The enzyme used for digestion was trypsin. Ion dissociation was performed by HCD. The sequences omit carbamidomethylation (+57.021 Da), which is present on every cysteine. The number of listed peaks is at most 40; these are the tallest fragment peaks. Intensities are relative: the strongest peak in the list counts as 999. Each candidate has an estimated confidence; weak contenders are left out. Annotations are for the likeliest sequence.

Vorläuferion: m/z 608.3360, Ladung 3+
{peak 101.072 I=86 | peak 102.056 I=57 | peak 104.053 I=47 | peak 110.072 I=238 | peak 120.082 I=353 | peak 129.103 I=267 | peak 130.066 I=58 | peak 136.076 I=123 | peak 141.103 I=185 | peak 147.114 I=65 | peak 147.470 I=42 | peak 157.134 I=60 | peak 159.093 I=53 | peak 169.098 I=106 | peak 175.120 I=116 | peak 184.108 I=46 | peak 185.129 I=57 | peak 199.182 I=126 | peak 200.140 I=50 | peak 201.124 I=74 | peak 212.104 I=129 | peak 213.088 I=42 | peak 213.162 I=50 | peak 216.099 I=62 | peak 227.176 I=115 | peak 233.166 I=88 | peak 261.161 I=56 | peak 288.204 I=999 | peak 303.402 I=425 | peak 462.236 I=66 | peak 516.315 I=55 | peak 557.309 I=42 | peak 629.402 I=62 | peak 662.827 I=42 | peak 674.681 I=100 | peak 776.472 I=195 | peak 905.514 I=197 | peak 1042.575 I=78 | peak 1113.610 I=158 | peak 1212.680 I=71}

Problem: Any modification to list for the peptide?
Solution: None to report.

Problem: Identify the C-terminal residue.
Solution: R = arginine.

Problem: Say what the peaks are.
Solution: 288.204 -> y2, 120.082 -> Imm-F, 110.072 -> Imm-H, 905.514 -> y7, 776.472 -> y6, 141.103 -> a2, 1113.610 -> y9, 212.104 -> int(PN), 199.182 -> int(IL-CO), 175.120 -> y1, 227.176 -> int(IL), 169.098 -> b2, 233.166 -> int(FI-CO), 101.072 -> Imm-Q, 1042.575 -> y8, 1212.680 -> y10, 216.099 -> int(SQ), 629.402 -> y5, 102.056 -> Imm-E, 261.161 -> int(FI), 516.315 -> y4, 213.162 -> int(LV), 184.108 -> int(PN-CO), 557.309 -> y9^2

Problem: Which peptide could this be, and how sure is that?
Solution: APNSQLVAHEFILDIR, probability 0.99

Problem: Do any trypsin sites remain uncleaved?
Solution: No missed cleavages.